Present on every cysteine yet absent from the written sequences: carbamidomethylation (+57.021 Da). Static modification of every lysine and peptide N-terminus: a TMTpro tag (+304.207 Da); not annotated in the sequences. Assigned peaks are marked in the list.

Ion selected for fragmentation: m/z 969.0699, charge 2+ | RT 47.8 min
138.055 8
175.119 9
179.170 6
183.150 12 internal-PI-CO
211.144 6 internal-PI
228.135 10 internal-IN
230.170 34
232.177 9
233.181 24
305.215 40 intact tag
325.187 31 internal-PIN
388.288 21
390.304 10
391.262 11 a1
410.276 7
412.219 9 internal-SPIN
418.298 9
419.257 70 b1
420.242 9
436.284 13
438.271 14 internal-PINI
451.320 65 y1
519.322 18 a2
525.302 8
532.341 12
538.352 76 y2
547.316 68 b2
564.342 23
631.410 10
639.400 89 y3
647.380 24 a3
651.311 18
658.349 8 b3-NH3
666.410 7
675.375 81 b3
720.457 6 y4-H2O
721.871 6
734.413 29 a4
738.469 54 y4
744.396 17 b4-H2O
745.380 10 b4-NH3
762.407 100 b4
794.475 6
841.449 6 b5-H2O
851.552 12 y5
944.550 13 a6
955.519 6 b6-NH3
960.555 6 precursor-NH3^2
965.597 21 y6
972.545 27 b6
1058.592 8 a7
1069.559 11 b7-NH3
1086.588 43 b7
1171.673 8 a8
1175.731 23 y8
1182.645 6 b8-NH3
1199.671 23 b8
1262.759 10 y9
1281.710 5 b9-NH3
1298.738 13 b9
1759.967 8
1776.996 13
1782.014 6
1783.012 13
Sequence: NQQSPINIVTSK
Probability: 99%
Modifications: only the fixed ones | Theoretical neutral mass: 1936.1239 Da | Precursor error: +0.7 ppm | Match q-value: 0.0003 | Observed mass: 1936.125 Da | Order not shown by the fragments: P5-I6

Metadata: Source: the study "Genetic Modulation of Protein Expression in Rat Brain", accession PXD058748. The biological source of the sample is Rattus norvegicus. Recorded for this sample: material: whole brain. Proteins were subjected to digestion with trypsin. Instrument: Orbitrap Fusion, HCD.